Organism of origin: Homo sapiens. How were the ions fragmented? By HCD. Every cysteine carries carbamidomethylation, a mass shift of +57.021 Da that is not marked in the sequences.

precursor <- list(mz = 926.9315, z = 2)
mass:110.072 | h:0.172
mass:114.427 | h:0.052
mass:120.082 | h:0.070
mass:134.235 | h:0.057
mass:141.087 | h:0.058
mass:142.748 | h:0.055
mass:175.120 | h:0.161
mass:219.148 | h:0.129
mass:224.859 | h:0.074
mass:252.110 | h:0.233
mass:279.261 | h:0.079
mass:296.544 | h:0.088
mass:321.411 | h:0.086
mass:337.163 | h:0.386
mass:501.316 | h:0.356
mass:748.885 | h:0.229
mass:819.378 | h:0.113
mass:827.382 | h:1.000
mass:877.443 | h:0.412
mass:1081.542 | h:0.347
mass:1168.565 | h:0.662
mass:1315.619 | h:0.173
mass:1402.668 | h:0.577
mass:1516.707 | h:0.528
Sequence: AQHNSFSGFSSSDNVLR (99%)
Formula: C78H117N25O28
Monoisotopic mass: 1851.8500 Da
Precursor mass error: -0.8 ppm
Intensity explained: 83%
Protein: Raftlin-2 (RFTN2, Q52LD8)
Location: 466-482
Order taken from the database: A1-Q2, G8-F9, S10-D13, N14-L16
Explained peaks: 175.120 -> y1, 501.316 -> y4, 877.443 -> y8, 1081.542 -> y10, 1168.565 -> y11, 1315.619 -> y12, 1402.668 -> y13, 1516.707 -> y14, 827.382 -> y15++, 337.163 -> b3, 252.110 -> int. HN, 110.072 -> imm(H), 120.082 -> imm(F)